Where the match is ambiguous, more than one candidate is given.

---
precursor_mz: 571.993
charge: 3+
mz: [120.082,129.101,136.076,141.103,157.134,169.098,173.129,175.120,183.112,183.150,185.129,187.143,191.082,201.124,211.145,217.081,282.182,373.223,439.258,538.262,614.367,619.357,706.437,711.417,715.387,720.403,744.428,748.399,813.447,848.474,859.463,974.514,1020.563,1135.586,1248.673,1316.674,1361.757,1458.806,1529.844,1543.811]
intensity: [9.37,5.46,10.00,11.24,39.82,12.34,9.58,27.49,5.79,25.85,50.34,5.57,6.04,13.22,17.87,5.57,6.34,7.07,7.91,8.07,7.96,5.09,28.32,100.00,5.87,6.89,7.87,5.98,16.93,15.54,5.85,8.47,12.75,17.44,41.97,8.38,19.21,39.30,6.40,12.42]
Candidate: ALAPLLDTAHPGALPTR [0.99]
Mods: none
Theoretical neutral mass: 1712.9574 Da
Bond coverage: 11 of 16
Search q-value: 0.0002
From protein: N-acylneuraminate cytidylyltransferase (neuA, A0ABY3YZH3)
Residues: 234-250
Species: Streptomyces rimosus
Neutral mass: 1712.957 Da
Stretches of unproven order: A1-L2, T8-A9, G12-L14, P15-T16
Peak labels: 711.417 [y7]; 185.129 [b2]; 1248.673 [y12]; 157.134 [a2]; 1458.806 [y14]; 175.120 [y1]; 183.150 [internal PL-CO]; 1361.757 [y13]; 211.145 [internal PL]; 1135.586 [y11]; 813.447 [y16-NH3++]; 848.474 [y8]; 1020.563 [y10]; 169.098 [internal AP]; 141.103 [internal AP-CO]; 614.367 [y6]; 439.258 [internal PLLD]; 373.223 [y3]; 1529.844 [y15]; 282.182 [internal LAP]; 217.081 [internal DT]

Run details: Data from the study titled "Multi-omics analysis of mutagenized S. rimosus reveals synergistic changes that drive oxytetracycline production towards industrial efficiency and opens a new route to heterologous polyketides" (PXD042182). Biological source: Streptomyces rimosus subsp. rimosus. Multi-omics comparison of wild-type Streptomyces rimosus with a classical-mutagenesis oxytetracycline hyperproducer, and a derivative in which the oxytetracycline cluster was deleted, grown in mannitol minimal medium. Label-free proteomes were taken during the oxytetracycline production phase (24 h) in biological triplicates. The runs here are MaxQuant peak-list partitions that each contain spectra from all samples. Sample conditions: material: cells. Cleaved with trypsin. The experiment used Q Exactive HF as its mass spectrometer. Charge deconvolution was applied to those fragments whose charge was readable.